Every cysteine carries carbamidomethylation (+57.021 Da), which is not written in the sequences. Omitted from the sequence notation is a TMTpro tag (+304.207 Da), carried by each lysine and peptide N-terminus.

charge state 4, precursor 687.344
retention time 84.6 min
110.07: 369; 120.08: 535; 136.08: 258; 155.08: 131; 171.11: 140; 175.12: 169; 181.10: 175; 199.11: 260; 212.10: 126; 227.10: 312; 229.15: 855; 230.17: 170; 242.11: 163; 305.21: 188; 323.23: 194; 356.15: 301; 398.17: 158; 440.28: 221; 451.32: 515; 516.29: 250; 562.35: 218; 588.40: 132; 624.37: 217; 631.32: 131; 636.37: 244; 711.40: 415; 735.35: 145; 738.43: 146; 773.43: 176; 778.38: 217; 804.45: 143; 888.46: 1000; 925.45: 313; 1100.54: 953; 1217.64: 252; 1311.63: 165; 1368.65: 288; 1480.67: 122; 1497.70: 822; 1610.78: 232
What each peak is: 229.15 = y2, 636.37 = b3, 773.43 = b4, 888.46 = b5, 1100.54 = b7, 1311.63 = b9, 1368.65 = b10, 1497.70 = b11, 1610.78 = b12, 1480.67 = b11-NH3, 155.08 = internal PG, 171.11 = internal PT-CO, 181.10 = internal PT-H2O, 199.11 = internal PT, 212.10 = internal PN, 227.10 = internal PE, 242.11 = internal PGS, 356.15 = internal PEE, 398.17 = internal PNGE, 110.07 = immonium H, 305.21 = intact tag
Candidate: MLSHDPDPNGELLPGSPTPEEPI
Confidence in the match: 0.90
Alternatives: none close
Explained intensity: 61% | Cleavages seen: 9 of 22 | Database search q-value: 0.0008 | From protein: Monocarboxylate transporter 8 (SLC16A2, Q8K1P8) | Protein positions: 523-545 | Species: Rattus norvegicus | Measured neutral mass: 2745.347 Da

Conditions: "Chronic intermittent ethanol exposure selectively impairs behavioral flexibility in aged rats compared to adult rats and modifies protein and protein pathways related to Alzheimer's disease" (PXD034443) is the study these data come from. The material is from Rattus norvegicus. Sample details: material: hippocampus; time: young adult (8 weeks old at start); tmt mix: ethanol gavage and water gavage rats; fraction: 13. The peptides result from digestion with trypsin. Instrument = Q Exactive HF.